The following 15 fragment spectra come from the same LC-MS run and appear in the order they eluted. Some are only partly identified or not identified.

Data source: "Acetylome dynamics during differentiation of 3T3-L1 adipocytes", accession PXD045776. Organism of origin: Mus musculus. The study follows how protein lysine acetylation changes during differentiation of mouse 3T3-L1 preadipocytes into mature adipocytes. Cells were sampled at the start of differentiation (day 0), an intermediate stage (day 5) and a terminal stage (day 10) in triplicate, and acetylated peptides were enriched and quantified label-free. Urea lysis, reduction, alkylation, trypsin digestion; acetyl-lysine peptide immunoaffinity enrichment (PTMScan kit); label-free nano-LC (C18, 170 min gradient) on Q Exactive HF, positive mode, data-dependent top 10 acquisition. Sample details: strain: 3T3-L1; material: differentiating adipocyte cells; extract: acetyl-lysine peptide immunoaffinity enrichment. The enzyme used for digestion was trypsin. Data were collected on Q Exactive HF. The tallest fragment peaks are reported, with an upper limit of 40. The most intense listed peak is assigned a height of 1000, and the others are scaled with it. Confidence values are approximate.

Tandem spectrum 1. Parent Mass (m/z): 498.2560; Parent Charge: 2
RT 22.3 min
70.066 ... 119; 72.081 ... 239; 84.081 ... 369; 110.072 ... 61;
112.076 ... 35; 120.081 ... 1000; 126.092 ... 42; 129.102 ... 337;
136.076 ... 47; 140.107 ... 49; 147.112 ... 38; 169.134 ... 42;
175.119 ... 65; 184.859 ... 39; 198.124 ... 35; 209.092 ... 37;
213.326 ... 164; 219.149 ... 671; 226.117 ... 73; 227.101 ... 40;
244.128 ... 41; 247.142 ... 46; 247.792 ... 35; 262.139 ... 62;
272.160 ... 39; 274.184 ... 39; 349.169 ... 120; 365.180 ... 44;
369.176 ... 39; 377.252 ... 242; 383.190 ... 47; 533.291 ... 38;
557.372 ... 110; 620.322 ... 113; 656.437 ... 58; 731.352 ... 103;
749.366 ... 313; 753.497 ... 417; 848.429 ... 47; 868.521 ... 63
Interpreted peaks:
mz,ion
147.112,y1
262.139,y2
349.169,y3
533.291,y4
620.322,y5
749.366,y6
848.429,y7
247.142,b2
129.102,y1-H2O
244.128,y2-H2O
731.352,y6-H2O
219.149,a2
272.160,internal SK(prop)
72.081,imm. V
84.081,imm. K-NH3
120.081,imm. F
Interpretation: FVESK(prop)SDK (0.90)
Molecular formula: C44H70N10O16
Organism: Mus musculus
Measured neutral mass: 994.497 Da
Residues whose order the peaks leave open: none

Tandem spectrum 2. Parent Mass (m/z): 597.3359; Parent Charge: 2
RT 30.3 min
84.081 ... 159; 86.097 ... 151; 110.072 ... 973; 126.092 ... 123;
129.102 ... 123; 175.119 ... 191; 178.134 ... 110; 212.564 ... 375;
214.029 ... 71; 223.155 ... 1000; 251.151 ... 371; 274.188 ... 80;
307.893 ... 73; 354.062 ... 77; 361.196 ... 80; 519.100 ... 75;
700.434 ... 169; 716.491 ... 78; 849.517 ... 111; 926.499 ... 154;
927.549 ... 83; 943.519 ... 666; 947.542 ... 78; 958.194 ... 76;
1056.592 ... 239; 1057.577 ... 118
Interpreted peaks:
mz,ion
175.119,y1
274.188,y2
700.434,y5
943.519,y7
1056.592,y8
251.151,b2
926.499,y7-NH3
361.196,b3-H2O
223.155,a2
86.097,imm. L/I
110.072,imm. H
Interpretation: HIQDEK(prop)LVR (0.85); or something unlisted (0.15)
Molecular formula: C52H88N16O16
Organism: Mus musculus
Measured neutral mass: 1192.657 Da
Residues whose order the peaks leave open: Q3-D4, E5-L7

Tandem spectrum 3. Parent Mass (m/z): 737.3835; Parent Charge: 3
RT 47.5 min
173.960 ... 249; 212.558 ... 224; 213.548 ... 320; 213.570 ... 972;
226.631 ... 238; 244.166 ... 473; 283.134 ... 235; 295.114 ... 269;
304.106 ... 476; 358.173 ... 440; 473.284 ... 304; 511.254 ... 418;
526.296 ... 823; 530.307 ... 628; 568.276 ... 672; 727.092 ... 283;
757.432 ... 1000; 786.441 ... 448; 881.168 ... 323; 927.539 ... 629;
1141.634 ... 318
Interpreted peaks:
mz,ion
244.166,y2
526.296,y5
786.441,y7
757.432,y13++
Interpretation: SQHTGNAQVSQTK(prop)FLPNAPK at M+1 (0.40); or something unlisted (0.60)
Measured neutral mass: 2209.129 Da (M+1 peak)

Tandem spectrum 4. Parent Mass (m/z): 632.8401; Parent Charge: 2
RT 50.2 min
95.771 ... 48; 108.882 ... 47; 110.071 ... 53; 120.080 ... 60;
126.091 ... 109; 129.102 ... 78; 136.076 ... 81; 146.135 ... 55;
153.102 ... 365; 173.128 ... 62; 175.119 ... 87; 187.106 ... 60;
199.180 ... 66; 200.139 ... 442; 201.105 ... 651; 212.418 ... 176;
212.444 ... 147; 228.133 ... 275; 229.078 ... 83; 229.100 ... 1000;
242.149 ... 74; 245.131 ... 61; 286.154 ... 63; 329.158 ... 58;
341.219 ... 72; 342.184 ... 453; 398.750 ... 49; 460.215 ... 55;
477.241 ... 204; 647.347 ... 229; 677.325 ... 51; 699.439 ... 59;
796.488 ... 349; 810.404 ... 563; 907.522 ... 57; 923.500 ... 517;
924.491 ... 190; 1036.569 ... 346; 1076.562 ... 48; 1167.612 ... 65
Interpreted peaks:
mz,ion
175.119,y1
477.241,y5
647.347,y6
810.404,y7
923.500,y8
1036.569,y9
1167.612,y10
229.100,b2
342.184,b3
460.215,y5-NH3
201.105,a2
200.139,internal K(ac)G-CO
228.133,internal K(ac)G
245.131,internal MI
126.091,imm. K(ac)-NH3
136.076,imm. Y
Interpretation: PMIIYK(ac)GGTSR (0.99)
Molecular formula: C56H93N15O16S
Organism: Mus musculus
Measured neutral mass: 1263.666 Da
Residues whose order the peaks leave open: G7-S10

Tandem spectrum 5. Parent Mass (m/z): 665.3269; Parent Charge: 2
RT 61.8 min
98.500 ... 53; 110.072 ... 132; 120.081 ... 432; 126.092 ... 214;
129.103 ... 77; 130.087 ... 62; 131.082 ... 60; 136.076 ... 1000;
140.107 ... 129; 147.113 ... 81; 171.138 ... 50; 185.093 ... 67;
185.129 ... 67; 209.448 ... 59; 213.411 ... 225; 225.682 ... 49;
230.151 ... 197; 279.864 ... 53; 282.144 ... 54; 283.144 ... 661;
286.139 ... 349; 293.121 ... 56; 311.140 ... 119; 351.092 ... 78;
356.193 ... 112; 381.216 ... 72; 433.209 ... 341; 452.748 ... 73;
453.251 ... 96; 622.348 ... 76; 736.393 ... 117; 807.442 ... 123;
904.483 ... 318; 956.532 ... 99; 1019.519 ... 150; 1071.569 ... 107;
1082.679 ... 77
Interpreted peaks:
mz,ion
147.113,y1
381.216,y3
622.348,y5
736.393,y6
807.442,y7
904.483,y8
452.748,y8++
1019.519,y9
311.140,b2
129.103,y1-H2O
130.087,y1-NH3
283.144,a2
356.193,internal NGK(prop)
120.081,imm. F
136.076,imm. Y
Interpretation: YFDPANGK(prop)FSK (0.90)
Molecular formula: C63H88N14O18
Organism: Mus musculus
Measured neutral mass: 1328.639 Da
Residues whose order the peaks leave open: Y1-F2, G7-K8, F9-S10

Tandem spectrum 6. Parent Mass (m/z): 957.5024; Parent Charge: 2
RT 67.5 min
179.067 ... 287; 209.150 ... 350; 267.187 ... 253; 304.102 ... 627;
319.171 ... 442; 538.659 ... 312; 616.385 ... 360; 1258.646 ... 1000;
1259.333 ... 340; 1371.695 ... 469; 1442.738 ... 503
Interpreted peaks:
mz,ion
319.171,y3
616.385,y5
1258.646,y11
1442.738,y13
Interpretation: ASAELALGENNEVLK(prop)SGR (0.40); or something unlisted (0.60)
Measured neutral mass: 1912.990 Da

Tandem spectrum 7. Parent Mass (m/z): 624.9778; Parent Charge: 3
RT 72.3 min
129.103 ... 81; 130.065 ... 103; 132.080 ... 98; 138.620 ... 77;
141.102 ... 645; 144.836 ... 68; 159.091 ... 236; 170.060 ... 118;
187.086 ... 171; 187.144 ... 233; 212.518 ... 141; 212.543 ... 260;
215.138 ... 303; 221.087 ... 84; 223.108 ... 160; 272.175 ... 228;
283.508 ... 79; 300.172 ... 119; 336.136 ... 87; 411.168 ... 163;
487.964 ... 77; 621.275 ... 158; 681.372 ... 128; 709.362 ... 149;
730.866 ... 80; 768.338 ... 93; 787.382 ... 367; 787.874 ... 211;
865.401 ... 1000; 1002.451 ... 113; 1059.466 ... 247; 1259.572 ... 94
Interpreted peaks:
mz,ion
621.275,y6
768.338,y7
865.401,y8
1002.451,y9
1059.466,y10
1259.572,y12
787.382,y16++
300.172,b2
272.175,a2
159.091,imm. W
Interpretation: IWGGSLSLGHPFGATGC(cam)R (0.90)
Molecular formula: C83H125N25O23S
Organism: Mus musculus
Measured neutral mass: 1871.912 Da
Residues whose order the peaks leave open: I1-W2, G3-L6, S7-L8, G13-R18

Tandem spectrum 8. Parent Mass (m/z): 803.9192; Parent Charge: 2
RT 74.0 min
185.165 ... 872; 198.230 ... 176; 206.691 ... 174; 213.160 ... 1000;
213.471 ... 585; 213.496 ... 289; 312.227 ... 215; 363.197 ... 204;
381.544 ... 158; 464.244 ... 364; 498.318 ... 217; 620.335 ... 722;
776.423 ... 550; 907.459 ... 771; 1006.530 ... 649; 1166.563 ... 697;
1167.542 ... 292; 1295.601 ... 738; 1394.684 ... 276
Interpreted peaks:
mz,ion
363.197,y3
464.244,y4
620.335,y6
776.423,y7
907.459,y8
1006.530,y9
1166.563,y10
1295.601,y11
1394.684,y12
213.160,b2
312.227,b3
185.165,a2
Interpretation: LVVEC(cam)VMK(fo)GVTSTR (0.90)
Molecular formula: C67H119N19O22S2
Organism: Mus musculus
Measured neutral mass: 1605.824 Da
Residues whose order the peaks leave open: L1-V2, G9-V10, S12-R14

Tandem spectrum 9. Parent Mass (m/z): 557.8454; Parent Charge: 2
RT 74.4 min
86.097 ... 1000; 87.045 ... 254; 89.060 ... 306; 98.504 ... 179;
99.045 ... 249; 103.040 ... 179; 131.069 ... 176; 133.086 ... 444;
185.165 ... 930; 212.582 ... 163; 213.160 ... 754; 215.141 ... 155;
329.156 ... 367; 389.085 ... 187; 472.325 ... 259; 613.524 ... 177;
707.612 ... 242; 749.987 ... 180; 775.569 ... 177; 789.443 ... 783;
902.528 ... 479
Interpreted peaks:
mz,ion
472.325,y4
789.443,y7
902.528,y8
213.160,b2
185.165,a2
215.141,internal IT
86.097,imm. L/I
Interpretation: VLITTDLLAR (0.80); or something unlisted (0.20)
Measured neutral mass: 1113.676 Da

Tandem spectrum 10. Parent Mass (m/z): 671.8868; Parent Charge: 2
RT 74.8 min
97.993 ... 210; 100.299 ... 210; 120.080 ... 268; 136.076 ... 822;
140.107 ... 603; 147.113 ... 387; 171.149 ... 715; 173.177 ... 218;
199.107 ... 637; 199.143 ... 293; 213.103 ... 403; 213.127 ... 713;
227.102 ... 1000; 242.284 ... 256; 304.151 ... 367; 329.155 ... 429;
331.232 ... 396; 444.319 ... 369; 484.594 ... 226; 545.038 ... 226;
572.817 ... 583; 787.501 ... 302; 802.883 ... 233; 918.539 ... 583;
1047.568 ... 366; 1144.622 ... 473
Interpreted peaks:
mz,ion
147.113,y1
331.232,y2
444.319,y3
787.501,y6
918.539,y7
1047.568,y8
1144.622,y9
572.817,y9++
199.143,b2
171.149,a2
Interpretation: VVPEMTEILK(prop)K (0.90)
Molecular formula: C61H107N13O18S
Organism: Mus musculus
Measured neutral mass: 1341.759 Da
Residues whose order the peaks leave open: T6-I8

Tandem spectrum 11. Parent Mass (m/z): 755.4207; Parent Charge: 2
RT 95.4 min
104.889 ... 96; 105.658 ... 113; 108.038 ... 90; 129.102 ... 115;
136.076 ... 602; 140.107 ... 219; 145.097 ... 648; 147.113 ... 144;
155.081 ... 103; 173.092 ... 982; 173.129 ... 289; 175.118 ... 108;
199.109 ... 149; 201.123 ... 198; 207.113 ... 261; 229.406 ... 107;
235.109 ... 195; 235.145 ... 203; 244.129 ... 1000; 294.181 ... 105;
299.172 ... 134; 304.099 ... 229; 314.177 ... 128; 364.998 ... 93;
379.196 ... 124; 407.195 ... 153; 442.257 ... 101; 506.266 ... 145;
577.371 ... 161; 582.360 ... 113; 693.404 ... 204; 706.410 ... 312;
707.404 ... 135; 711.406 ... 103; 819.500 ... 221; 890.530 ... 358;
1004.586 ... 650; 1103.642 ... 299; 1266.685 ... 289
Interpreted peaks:
mz,ion
147.113,y1
294.181,y2
577.371,y4
706.410,y5
819.500,y6
890.530,y7
1004.586,y8
1103.642,y9
1266.685,y10
173.092,b2
244.129,b3
407.195,b4
506.266,b5
129.102,y1-H2O
155.081,b2-H2O
145.097,a2
379.196,a4
207.113,internal AY-CO
235.109,internal AY
299.172,internal NAI
136.076,imm. Y
Interpretation: TAAYVNAIEK(prop)VFK (0.90)
Molecular formula: C71H112N16O20
Organism: Mus musculus
Measured neutral mass: 1508.827 Da
Residues whose order the peaks leave open: T1-A2, K10-V11

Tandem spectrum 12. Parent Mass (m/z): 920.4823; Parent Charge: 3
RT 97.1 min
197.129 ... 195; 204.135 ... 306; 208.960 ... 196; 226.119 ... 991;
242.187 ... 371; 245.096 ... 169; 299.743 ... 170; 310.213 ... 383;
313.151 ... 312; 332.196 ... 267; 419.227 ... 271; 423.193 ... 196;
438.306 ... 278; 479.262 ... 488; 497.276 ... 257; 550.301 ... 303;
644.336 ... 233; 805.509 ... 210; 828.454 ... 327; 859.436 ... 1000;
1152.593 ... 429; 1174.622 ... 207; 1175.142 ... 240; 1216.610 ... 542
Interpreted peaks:
mz,ion
204.135,y2
332.196,y3
479.262,y4
550.301,y5
859.436,y8
1216.610,y11
310.213,internal PVL
313.151,internal PQS
438.306,internal PVLK
497.276,internal PQSK(prop)
Interpretation: DAPQSK(prop)FFQPVLKPM(ox)LPPDAFQGK at M+1 (0.35); or DAPQSKFFQPVLK(prop)PM(ox)LPPDAFQGK at M+1 (0.05); or something unlisted (0.60)
The peaks do not settle the modification site.
Measured neutral mass: 2758.425 Da (M+1 peak)

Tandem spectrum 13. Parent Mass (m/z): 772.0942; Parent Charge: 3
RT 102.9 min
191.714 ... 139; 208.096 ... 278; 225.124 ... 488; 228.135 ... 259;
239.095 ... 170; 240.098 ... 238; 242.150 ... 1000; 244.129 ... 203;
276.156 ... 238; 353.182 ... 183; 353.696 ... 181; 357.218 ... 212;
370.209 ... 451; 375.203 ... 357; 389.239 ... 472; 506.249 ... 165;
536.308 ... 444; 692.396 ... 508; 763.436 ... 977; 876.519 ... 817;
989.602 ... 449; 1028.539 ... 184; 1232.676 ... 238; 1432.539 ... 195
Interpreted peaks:
mz,ion
276.156,y2
389.239,y3
536.308,y4
692.396,y5
763.436,y6
876.519,y7
989.602,y8
242.150,b2
370.209,b3
225.124,b2-NH3
353.182,b3-NH3
228.135,internal LN
244.129,internal DK
375.203,internal AK(fo)F
Interpretation: LQQLEDKLNNELLAK(fo)FLEK (0.90)
Molecular formula: C104H172N26O33
Organism: Bos taurus
Measured neutral mass: 2313.261 Da
Residues whose order the peaks leave open: L1-Q2, L4-E11, E18-K19

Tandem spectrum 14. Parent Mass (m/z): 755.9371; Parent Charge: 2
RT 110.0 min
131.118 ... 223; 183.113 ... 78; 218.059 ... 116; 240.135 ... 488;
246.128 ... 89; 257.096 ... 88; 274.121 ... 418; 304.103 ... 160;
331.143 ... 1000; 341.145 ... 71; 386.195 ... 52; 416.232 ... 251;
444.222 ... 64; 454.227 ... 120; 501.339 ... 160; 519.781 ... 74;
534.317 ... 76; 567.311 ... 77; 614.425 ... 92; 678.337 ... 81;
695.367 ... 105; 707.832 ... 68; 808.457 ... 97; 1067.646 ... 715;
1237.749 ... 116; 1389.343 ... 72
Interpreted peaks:
mz,ion
501.339,y5
614.425,y6
1067.646,y10
1237.749,y12
274.121,b2
331.143,b3
246.128,a2
218.059,internal C(cam)G
341.145,internal PEN
454.227,internal IPEN
567.311,internal PENLI
Interpretation: LC(cam)GIPENLIGALLK (0.90)
Molecular formula: C68H119N17O19S
Organism: Mus musculus
Measured neutral mass: 1509.860 Da
Residues whose order the peaks leave open: L1-C2, P5-L8, G10-K14

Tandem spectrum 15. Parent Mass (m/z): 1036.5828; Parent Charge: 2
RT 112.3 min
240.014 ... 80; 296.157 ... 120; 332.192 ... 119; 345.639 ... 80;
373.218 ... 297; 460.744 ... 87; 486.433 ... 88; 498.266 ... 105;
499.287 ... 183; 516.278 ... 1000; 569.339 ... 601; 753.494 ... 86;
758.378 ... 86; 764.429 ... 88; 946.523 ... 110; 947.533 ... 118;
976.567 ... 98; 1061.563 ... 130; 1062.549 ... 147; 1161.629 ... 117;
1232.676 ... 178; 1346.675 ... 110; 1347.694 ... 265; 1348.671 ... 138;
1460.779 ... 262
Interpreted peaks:
mz,ion
373.218,y3
569.339,y5
946.523,y8
1061.563,y9
1346.675,y12
499.287,b4
947.533,y8 13C
Interpretation: SVQK(prop)LLDAVDTYIPVPTR at M+1 (0.40); or something unlisted (0.60)
Measured neutral mass: 2071.151 Da (M+1 peak)